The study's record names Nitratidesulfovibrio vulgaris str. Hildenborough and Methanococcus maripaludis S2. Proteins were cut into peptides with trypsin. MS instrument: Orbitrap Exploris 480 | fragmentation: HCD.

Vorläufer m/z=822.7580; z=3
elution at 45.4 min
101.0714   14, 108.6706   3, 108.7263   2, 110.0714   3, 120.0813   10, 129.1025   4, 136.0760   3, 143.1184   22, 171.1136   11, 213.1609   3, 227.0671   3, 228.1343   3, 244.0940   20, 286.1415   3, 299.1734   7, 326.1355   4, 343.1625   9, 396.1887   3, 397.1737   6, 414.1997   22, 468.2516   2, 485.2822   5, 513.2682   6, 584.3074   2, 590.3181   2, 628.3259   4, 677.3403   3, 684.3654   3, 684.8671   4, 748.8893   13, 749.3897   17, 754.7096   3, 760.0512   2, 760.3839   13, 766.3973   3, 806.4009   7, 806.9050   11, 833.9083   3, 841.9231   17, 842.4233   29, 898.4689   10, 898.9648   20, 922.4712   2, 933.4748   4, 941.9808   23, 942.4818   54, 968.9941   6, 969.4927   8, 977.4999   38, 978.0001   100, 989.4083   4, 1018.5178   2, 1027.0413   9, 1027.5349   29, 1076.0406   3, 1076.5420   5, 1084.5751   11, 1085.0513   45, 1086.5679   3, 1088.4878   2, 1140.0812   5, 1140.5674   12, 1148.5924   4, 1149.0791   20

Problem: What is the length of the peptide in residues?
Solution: Peptide length = 22 residues.

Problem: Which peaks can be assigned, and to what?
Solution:
| m/z | ion |
|---|---|
| 590.3181 | y_4 |
| 684.3654 | y_11^2+ |
| 748.8893 | y_12^2+ |
| 806.4009 | y_13^2+ |
| 841.9231 | y_14^2+ |
| 898.4689 | y_15^2+ |
| 941.9808 | y_16^2+ |
| 977.4999 | y_17^2+ |
| 1027.0413 | y_18^2+ |
| 1148.5924 | y_20^2+ |
| 171.1136 | b_2 |
| 299.1734 | b_3 |
| 414.1997 | b_4 |
| 513.2682 | b_5 |
| 584.3074 | b_6 |
| 933.4748 | y_16-NH3^2+ |
| 968.9941 | y_17-NH3^2+ |
| 1018.5178 | y_18-NH3^2+ |
| 1076.0406 | y_19-NH3^2+ |
| 396.1887 | b_4-H2O |
| 397.1737 | b_4-NH3 |
| 143.1184 | a_2 |
| 286.1415 | internal DVA |
| 343.1625 | internal VQD |
| 101.0714 | immonium Q |
| 110.0714 | immonium H |
| 684.8671 | y_11^2+ M+1 |
| 749.3897 | y_12^2+ M+1 |
| 806.9050 | y_13^2+ M+1 |
| 842.4233 | y_14^2+ M+1 |
| 898.9648 | y_15^2+ M+1 |
| 969.4927 | y_17-NH3^2+ M+1 |
| 1076.5420 | y_19-NH3^2+ M+1 |

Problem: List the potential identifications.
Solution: AVQDVASLADELHGVIEEMRRQ, high

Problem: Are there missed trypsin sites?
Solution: 2, namely after R20 and R21.

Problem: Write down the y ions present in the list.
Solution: y4, y11, y12, y13, y14, y15, y16, y17, y18 and y20.

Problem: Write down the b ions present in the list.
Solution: b2, b3, b4, b5 and b6.

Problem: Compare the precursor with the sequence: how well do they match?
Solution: The computed m/z is 822.7517; the error is therefore +7.7 ppm.